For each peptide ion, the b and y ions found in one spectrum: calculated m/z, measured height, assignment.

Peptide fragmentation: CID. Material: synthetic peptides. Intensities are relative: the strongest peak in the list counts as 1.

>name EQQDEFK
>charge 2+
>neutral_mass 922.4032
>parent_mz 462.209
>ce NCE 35
147.113=0.333 = y1;258.108=0.333 = b2;269.629=0.028 = y4²⁺;294.181=0.694 = y2
333.658=0.222 = y5²⁺;386.167=0.111 = b3;397.688=0.167 = y6²⁺;423.224=0.472 = y3
501.194=0.056 = b4;538.251=1.000 = y4;630.237=0.250 = b5;666.309=0.500 = y5
777.305=0.306 = b6;794.368=0.139 = y6

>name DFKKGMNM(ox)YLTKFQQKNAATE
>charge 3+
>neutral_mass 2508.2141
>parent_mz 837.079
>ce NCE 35
249.108=0.083 = y2;391.198=0.111 = b3;445.222=0.056 = y8²⁺;505.225=0.083 = y5
519.293=0.167 = b4;566.252=0.139 = b9²⁺;576.314=0.083 = b5;582.804=0.056 = y10²⁺
622.794=0.111 = b10²⁺;633.320=0.333 = y6;673.318=0.194 = b11²⁺;689.870=0.194 = y12²⁺
707.354=0.278 = b6;737.365=0.667 = b12²⁺;761.379=0.305 = y7;771.402=0.361 = y13²⁺
810.899=0.250 = b13²⁺;821.397=0.111 = b7;844.919=0.028 = y14²⁺;874.929=0.389 = b14²⁺
889.437=0.194 = y8;901.941=0.028 = y15²⁺;938.958=0.333 = b15²⁺;967.461=0.111 = y16²⁺
968.433=0.222 = b8;995.972=0.777 = y17²⁺;1003.005=0.361 = b16²⁺;1036.506=0.555 = y9
1060.027=0.861 = b17²⁺;1095.545=0.361 = b18²⁺;1124.067=0.111 = y19²⁺;1131.496=1.000 = b9
1164.601=0.056 = y10;1181.588=0.167 = b20²⁺;1197.601=0.028 = y20²⁺;1244.580=0.139 = b10
1265.648=0.111 = y11;1345.628=0.056 = b11;1378.733=0.056 = y12

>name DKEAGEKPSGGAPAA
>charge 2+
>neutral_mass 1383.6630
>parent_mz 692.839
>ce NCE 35
244.129=0.050 = b2;258.145=0.390 = y3;329.182=0.040 = y4;373.172=0.100 = b3
386.203=0.020 = y5;443.225=0.020 = y6;444.209=0.110 = b4;501.230=0.040 = b5
506.757=0.020 = y12²⁺;528.751=0.010 = b11²⁺;530.257=0.040 = y7;564.270=0.060 = b12²⁺
612.796=0.190 = b13²⁺;627.310=0.490 = y8;630.273=0.280 = b6;635.325=0.430 = y14²⁺
648.315=0.570 = b14²⁺;755.405=0.270 = y9;758.368=0.370 = b7;855.421=0.030 = b8
884.447=0.110 = y10;941.469=0.320 = y11;942.453=0.180 = b9;999.474=0.040 = b10
1012.506=0.370 = y12;1056.496=0.070 = b11;1127.533=1.000 = b12;1141.548=0.260 = y13

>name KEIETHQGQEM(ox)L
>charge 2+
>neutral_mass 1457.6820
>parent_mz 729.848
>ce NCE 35
258.145=0.100 = b2;279.137=0.300 = y2;371.229=0.270 = b3;408.180=0.140 = y3
429.692=0.090 = y7²⁺;462.233=0.130 = b8²⁺;480.216=0.080 = y8²⁺;500.271=0.310 = b4
590.783=0.320 = b10²⁺;593.260=0.390 = y5;601.319=0.150 = b5;664.301=1.000 = b11²⁺
665.801=0.140 = y11²⁺;721.319=0.930 = y6;738.378=0.240 = b6;858.377=0.210 = y7
866.437=0.550 = b7;923.458=0.030 = b8;959.425=0.280 = y8;1051.517=0.360 = b9
1088.468=0.300 = y9;1180.559=0.070 = b10;1201.552=0.130 = y10;1330.594=0.280 = y11